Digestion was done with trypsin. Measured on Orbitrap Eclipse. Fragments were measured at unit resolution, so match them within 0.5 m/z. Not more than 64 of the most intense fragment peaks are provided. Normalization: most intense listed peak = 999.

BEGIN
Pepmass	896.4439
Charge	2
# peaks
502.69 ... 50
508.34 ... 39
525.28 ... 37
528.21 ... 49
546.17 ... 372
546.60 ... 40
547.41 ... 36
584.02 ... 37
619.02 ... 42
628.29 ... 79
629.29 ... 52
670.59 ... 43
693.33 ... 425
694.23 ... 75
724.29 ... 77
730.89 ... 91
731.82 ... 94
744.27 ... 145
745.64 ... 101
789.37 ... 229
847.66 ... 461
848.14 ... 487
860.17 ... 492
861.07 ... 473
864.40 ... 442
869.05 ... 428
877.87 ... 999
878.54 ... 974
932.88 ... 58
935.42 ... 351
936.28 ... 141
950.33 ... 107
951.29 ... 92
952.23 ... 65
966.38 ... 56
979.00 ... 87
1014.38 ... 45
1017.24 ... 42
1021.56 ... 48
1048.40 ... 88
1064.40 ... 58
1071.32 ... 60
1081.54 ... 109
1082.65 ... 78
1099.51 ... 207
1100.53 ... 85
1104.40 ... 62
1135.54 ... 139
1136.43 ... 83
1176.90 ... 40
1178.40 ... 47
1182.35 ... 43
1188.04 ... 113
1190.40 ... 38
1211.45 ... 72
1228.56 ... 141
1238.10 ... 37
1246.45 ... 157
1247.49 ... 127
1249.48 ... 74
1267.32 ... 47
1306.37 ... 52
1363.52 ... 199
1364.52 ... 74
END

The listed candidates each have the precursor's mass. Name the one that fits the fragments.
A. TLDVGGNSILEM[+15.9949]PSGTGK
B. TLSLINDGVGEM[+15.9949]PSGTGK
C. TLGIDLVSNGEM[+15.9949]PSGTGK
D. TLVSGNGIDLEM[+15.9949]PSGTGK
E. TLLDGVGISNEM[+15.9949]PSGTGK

It's A: TLDVGGNSILEM[+15.9949]PSGTGK.

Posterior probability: 99%
Assignments:
693.33 y(7)
546.17 y(6)
935.42 y(9)
789.37 y(16)^2+
1099.51 b(11)
1363.52 y(14)
1246.45 b(12)
744.27 b(8)
1228.56 b(12)-H2O
936.28 y(9) M+1
1135.54 y(11)
1247.49 b(12) M+1
1081.54 b(11)-H2O
731.82 y(15)^2+
1048.40 y(10)
1100.53 b(11) M+1
1136.43 y(11) M+1
1082.65 b(11)-H2O M+1
694.23 y(7) M+1
1249.48 y(12)
1364.52 y(14) M+1
528.21 y(6)-H2O
525.28 b(6)-H2O